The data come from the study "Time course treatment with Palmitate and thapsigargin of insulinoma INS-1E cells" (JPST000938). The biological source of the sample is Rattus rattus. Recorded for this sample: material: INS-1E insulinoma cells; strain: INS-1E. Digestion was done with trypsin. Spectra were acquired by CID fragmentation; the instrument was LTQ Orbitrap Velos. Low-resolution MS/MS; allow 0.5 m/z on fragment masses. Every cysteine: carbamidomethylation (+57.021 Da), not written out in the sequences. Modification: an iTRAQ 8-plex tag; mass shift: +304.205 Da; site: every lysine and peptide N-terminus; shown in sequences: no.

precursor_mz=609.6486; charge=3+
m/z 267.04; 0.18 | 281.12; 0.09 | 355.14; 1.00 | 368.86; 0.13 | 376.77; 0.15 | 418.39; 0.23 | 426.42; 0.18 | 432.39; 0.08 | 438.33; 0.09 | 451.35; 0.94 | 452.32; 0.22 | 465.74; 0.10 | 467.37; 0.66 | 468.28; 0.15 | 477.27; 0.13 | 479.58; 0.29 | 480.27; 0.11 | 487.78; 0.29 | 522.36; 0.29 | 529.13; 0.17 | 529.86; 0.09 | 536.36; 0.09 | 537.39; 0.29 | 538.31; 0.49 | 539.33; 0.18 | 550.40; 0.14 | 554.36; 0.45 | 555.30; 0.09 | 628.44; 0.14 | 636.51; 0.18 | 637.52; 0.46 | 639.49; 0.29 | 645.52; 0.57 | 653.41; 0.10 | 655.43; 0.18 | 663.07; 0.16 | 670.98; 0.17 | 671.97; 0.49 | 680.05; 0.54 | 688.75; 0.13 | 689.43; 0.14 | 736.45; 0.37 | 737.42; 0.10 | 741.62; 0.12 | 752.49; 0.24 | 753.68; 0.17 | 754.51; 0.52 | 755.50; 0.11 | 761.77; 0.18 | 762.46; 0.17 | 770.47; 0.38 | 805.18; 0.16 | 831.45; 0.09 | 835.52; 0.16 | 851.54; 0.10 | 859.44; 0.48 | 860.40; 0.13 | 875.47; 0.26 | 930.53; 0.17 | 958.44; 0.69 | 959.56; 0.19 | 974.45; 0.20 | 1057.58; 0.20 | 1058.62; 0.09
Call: M[Dioxidation]YDEVVDTSK
Certainty: 0.90
Modified residues: dioxidation on M1
Formula: C64[13C]14H127N17[15N]2O28S
Precursor mass error: +0.6 ppm
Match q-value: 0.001
Protein match: Acetoacetyl-CoA synthetase (Aacs, Q9JMI1)
Observed mass: 1825.924 Da
Order not fixed by the main ion series: M1-E4
Matched peaks: y1 = 451.35; y2 = 538.31; y3 = 639.49; y4 = 754.51; b4 = 875.47; b5 = 974.45; b5++ = 487.78; b6++ = 537.39; b8++ = 645.52; y4-H2O = 736.45; b8-H2O++ = 636.51; b9-H2O++ = 680.05; y1 M+1 = 452.32; y2 M+1 = 539.33; y4 M+1 = 755.50